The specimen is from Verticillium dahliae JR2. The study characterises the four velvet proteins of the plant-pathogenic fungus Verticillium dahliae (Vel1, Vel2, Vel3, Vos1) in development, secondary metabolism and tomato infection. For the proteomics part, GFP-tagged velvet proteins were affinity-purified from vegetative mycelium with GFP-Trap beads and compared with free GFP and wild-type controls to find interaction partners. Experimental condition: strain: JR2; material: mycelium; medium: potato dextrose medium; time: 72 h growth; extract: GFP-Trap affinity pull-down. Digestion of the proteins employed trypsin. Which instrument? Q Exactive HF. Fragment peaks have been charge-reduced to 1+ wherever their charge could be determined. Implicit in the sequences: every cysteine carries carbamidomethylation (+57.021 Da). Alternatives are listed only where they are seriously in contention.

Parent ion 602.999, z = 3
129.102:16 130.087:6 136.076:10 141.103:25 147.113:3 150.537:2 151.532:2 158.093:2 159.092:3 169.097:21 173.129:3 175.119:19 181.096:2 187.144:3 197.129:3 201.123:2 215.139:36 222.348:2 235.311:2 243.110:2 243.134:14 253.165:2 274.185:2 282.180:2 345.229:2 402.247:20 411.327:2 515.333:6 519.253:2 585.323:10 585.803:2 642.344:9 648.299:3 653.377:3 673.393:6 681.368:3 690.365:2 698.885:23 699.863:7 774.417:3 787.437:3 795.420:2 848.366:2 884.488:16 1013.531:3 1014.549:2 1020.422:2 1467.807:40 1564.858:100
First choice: LEPAINREPNASIGAVR - 99%
PTMs: none
Molecular formula: C77H131N25O25
Intensity explained: 82%
Cleavages seen: 14 of 16
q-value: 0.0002
Organism: Verticillium dahliae
Fragment matches:
internal-PA-CO 141.10
y1-NH3 158.09
internal-PA 169.10
internal-SI-CO 173.13
y1 175.12
internal-SI 201.12
a2 215.14
b2 243.13
y2 274.19
internal-PAI 282.18
y3 345.23
y4 402.25
y5 515.33
y11²⁺ 585.32
y12²⁺ 642.34
y7 673.39
internal-PAINRE 681.37
y13-NH3²⁺ 690.37
y13²⁺ 698.89
y15-NH3²⁺ 774.42
y8 787.44
y9 884.49
y10 1013.53
y14 1467.81
y15 1564.86